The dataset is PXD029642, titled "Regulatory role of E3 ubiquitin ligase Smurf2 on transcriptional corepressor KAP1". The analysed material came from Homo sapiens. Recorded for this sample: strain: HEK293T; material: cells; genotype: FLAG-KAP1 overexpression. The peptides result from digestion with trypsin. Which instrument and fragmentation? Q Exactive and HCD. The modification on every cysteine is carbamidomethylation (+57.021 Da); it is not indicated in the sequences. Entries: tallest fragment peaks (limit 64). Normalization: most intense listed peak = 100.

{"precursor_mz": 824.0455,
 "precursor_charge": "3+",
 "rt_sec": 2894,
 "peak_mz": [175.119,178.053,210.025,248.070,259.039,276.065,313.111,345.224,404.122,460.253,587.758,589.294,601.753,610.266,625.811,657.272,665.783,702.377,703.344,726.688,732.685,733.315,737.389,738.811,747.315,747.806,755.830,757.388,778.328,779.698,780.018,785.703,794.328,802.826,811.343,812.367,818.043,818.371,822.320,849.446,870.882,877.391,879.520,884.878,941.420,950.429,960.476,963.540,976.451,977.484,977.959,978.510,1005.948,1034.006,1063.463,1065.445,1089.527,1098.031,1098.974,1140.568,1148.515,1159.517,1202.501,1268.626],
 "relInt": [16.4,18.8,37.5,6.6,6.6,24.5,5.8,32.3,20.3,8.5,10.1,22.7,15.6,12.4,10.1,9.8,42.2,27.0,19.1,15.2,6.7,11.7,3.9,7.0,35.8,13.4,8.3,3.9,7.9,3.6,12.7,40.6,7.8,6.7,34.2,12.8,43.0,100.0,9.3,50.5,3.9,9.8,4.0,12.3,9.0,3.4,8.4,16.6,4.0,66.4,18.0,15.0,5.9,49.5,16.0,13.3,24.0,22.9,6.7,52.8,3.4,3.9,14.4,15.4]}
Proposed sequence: DCQLN[-17.0265]AHKDHQYQFLEDAVR
Est. probability: 70%
Could also be: another sequence or form [30%]
Neutral mass: 2469.115 Da
Fragment matches: 818.371 p-NH3+++; 1140.568 y9+; 849.446 y7+; 1034.006 y17++; 818.043 p-H2O+++; 665.783 b11++; 785.703 y19+++; 747.315 b12++; 811.343 b13++; 345.224 y3+; 702.377 y6+; 276.065 b2+; 1089.527 y18-NH3++; 1098.031 y18++; 589.294 y5+; 404.122 b3+; 703.344 y11++; 175.119 y1+; 1063.463 b17++; 601.753 b10++; 1268.626 y10+; 1202.501 b10+; 1065.445 b9+; 884.878 b14++; 625.811 y10-H2O++; 657.272 b11-NH3++; 822.320 b7+; 941.420 b15++; 460.253 y4+; 960.476 y8-NH3+; 794.328 a7+; 802.826 b13-NH3++; 1098.974 b18++; 248.070 a2+; 1005.948 b16++; 1148.515 b19++